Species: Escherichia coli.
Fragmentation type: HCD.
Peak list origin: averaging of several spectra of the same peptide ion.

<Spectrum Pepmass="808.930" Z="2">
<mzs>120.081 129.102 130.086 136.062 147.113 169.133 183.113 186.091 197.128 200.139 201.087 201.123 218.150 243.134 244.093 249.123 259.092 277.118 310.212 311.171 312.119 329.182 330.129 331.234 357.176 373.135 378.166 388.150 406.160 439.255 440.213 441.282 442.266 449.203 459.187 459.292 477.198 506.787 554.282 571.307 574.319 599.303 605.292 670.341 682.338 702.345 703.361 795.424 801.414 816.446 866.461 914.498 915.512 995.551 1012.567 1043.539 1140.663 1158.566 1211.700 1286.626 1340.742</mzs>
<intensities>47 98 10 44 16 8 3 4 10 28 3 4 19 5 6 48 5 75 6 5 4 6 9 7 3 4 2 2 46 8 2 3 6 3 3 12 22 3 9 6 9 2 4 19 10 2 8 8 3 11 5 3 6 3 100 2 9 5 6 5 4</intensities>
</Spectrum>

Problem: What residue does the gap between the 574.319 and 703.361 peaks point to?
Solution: The gap equals 129.042 and corresponds to glutamate (E), which has a residue mass of 129.043.

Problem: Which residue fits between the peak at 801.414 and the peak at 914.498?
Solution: Subtraction gives 113.084, which matches the residue mass of leucine or isoleucine (L/I) (113.084).

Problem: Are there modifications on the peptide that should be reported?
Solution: No modifications to list.

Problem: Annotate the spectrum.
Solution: y1 +K at 147.11 | y2 +A at 218.15 | y3 +L at 331.23 | y4 +Q at 459.29 | y5 +D at 574.32 | y6 +E at 703.36 | y7 +L at 816.45 | y8 +V at 915.51 | y9 +P at 1012.57 | y9^2 at 506.79 | y10 +K at 1140.66 | y11 +A at 1211.70 | y12 +E at 1340.74 | b2 +FE at 277.12 | b3 +E at 406.16 | b4 +A at 477.20 | b5 +K at 605.29 | b6 +P at 702.35 | b7 +V at 801.41 | b8 +L at 914.50 | b9 +E at 1043.54 | b10 +D at 1158.57 | b11 +Q at 1286.63 | y1-H2O at 129.10 | y1-NH3 at 130.09 | y2-H2O at 200.14 | y2-NH3 at 201.12 | y4-H2O at 441.28 | y4-NH3 at 442.27 | b3-H2O at 388.15 | b4-H2O at 459.19 | a2 at 249.12 | a3 at 378.17 | a4 at 449.20 | internal PV-CO at 169.13 | internal PV at 197.13 | internal EA at 201.09 | internal LE at 243.13 | internal DQ at 244.09 | internal EE at 259.09 | internal PVL at 310.21 | internal EAK-H2O at 311.17 | internal EEA-H2O at 312.12 | internal EAK at 329.18 | internal EEA at 330.13 | internal DQL at 357.18 | internal EDQ at 373.14 | internal PVLE at 439.26 | internal PVLED at 554.28 | internal PVLEDQ at 682.34 | Imm-F at 120.08

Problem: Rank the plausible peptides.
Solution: FEEAKPVLEDQLAK
ID confidence: high, 99%

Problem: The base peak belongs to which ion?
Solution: Peak at m/z 1012.567, assigned y9: the last 9 residues (PVLEDQLAK), charge 1+.

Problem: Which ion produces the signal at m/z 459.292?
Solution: Assignment for m/z 459.292: y4, i.e. the last 4 residues (QLAK), charge 1+.

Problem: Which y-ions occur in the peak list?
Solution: y1, y2, y3, y4, y5, y6, y7, y8, y9, y10, y11 and y12.